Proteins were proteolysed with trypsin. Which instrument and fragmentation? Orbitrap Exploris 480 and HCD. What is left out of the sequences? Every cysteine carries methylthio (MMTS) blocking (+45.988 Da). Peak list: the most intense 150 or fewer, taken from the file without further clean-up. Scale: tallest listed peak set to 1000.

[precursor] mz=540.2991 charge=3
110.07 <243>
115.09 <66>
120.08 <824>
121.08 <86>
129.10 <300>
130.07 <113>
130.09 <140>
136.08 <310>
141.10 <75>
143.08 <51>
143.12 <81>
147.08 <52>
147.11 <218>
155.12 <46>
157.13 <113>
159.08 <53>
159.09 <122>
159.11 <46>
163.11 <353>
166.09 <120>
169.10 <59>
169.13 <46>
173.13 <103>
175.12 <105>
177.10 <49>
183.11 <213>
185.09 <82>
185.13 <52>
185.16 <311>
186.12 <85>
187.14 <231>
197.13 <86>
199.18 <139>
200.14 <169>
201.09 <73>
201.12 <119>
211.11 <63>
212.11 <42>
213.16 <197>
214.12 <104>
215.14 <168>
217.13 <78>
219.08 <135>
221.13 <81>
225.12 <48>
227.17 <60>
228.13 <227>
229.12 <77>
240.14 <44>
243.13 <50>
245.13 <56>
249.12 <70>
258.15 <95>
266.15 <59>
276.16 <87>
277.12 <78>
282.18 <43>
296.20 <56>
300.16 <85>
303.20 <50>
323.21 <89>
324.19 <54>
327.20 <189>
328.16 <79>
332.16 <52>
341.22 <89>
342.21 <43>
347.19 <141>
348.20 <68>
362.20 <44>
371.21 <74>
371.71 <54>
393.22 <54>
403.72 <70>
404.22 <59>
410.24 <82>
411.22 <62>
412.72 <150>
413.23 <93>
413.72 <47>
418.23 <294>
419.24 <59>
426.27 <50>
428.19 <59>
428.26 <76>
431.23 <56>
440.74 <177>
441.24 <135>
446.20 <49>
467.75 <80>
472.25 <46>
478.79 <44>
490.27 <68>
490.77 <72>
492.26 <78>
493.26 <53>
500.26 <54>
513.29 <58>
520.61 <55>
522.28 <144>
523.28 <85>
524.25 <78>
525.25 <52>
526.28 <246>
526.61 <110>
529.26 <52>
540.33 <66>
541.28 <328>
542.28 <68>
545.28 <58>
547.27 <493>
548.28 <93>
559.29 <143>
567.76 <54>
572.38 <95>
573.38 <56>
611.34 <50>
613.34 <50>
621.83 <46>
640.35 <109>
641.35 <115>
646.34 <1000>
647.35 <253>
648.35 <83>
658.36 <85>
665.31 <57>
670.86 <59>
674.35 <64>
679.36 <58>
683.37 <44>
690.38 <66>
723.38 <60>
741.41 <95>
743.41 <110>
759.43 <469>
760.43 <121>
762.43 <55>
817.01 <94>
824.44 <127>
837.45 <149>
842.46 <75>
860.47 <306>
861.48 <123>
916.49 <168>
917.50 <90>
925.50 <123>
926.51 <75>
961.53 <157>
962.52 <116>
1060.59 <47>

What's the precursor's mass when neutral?
Evaluating 3 × (m/z − 1.00728) gives 1617.875 Da.

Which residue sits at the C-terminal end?
Lysine, i.e. K.

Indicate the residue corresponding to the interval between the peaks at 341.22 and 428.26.
Difference 87.04, in line with serine (S) (residue mass 87.03).

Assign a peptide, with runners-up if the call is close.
{"QVISMVTTLVEAAEK": 0.99}

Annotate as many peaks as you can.
y1 at 147.11, y2 at 276.16, y3 at 347.19, y4 at 418.23, y5 at 547.27, y6 at 646.34, y7 at 759.43, y8 at 860.47, y9 at 961.53, y10 at 1060.59, b2 at 228.13, b3 at 341.22, b4 at 428.26, b5 at 559.29, b6 at 658.36, y1-H2O at 129.10, y1-NH3 at 130.09, y2-H2O at 258.15, y2-NH3 2+ at 130.07, y5-H2O at 529.26, y7-H2O 2+ at 371.21, y9-H2O 2+ at 472.25, y10-NH3 2+ at 522.28, b2-NH3 at 211.11, b3-H2O at 323.21, b3-NH3 at 324.19, b4-H2O at 410.24, b4-NH3 at 411.22, b6-H2O at 640.35, b7-H2O at 741.41, b8-H2O at 842.46, a2 at 200.14, VEA internal at 300.16, ISM internal at 332.16, y3 isotope at 348.20, y5 isotope at 548.28, y6 isotope at 647.35, y6 2nd isotope at 648.35, y7 isotope at 760.43, y8 isotope at 861.48, y9 isotope at 962.52